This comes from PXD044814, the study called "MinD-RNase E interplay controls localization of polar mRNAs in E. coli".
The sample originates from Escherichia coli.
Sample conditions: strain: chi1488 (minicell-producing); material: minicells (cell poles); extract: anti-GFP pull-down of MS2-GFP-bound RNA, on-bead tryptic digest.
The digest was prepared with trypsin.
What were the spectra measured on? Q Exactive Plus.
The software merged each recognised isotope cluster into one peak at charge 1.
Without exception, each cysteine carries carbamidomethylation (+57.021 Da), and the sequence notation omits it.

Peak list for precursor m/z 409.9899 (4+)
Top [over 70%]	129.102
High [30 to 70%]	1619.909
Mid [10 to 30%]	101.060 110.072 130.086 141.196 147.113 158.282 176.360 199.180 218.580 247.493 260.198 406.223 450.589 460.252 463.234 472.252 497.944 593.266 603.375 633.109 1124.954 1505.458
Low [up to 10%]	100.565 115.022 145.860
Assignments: 147.11 y1 +K, 260.20 y2 +L, 603.38 y5 +TEL, 129.10 y1-H2O, 130.09 y1-NH3, 110.07 immonium H
First choice: KQLDHGQKVTELLK
Estimated confidence: 60%
Next best: none close
Observed mass: 1635.930 Da